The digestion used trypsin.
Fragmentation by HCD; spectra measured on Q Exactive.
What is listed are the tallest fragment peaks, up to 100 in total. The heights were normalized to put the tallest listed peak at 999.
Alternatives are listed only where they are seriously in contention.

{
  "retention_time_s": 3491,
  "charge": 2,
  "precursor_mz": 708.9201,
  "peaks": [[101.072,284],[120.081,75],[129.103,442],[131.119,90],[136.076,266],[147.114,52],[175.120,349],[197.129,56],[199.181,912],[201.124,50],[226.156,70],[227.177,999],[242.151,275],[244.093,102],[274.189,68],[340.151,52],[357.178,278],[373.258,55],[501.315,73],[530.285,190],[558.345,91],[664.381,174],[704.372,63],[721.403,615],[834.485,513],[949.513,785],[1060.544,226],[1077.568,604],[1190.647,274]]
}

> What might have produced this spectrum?
LLIQDLGYQVVR
Confidence in the match: confident, 99%
Other possibilities: n/a

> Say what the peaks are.
227.18 b2
199.18 a2
949.51 y8
721.40 y6
1077.57 y9
834.49 y7
175.12 y1
101.07 Imm-Q
357.18 internal IQD
242.15 internal IQ
136.08 Imm-Y
1060.54 y9-NH3
530.29 y9-H2O++
664.38 y5
244.09 internal QD
501.32 y4
274.19 y2
704.37 y6-NH3
373.26 y3

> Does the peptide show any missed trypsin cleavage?
Missed sites: 0.

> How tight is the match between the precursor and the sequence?
Referenced to the computed m/z of 708.9141, the error is +8.5 ppm.

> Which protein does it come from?
Phospholipid/glycerol acyltransferase domain-containing protein (DDB_G0289081, Q54I12), residues 879 to 890.